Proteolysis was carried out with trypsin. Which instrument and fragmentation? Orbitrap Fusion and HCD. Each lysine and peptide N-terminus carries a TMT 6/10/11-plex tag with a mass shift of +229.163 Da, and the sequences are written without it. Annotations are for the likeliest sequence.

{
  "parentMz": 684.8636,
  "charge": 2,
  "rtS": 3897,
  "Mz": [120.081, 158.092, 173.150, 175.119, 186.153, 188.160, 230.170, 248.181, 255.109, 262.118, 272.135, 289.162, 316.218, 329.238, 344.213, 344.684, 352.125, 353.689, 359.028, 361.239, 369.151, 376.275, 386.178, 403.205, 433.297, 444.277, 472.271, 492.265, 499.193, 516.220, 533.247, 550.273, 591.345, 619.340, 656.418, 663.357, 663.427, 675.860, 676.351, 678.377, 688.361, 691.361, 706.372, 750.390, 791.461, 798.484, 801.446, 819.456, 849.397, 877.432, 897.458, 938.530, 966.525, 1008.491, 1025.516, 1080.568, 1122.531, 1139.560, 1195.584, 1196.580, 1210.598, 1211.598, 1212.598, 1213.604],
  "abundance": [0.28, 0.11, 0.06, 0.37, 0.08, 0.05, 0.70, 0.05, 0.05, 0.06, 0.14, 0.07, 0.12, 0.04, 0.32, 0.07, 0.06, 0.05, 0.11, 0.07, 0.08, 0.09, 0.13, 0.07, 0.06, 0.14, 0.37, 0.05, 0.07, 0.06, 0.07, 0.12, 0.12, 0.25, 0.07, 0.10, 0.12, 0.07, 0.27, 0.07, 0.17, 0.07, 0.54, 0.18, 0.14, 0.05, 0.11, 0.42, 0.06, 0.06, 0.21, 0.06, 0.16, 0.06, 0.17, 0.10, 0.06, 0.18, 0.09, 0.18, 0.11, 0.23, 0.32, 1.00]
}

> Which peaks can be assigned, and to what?
175.12 -> y1; 289.16 -> y2; 403.21 -> y3; 550.27 -> y4; 663.36 -> y5; 750.39 -> y6; 897.46 -> y7; 1025.52 -> y8; 344.21 -> b1; 472.27 -> b2; 619.34 -> b3; 706.37 -> b4; 819.46 -> b5; 966.53 -> b6; 1080.57 -> b7; 158.09 -> y1-NH3; 272.14 -> y2-NH3; 386.18 -> y3-NH3; 533.25 -> y4-NH3; 1008.49 -> y8-NH3; 688.36 -> b4-H2O; 801.45 -> b5-H2O; 316.22 -> a1; 444.28 -> a2; 591.35 -> a3; 678.38 -> a4; 791.46 -> a5; 938.53 -> a6; 675.86 -> prec-H2O++; 676.35 -> prec-NH3++; 262.12 -> FN internal; 120.08 -> Imm-F; 230.17 -> intact tag

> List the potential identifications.
NQFSLFNNR
Certainty: 99%

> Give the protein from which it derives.
tyrosinase (Q27598), residues 82 to 90 (shared; other genes: 2).

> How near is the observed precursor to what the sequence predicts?
A theoretical m/z of 684.8647 puts the error at -1.6 ppm.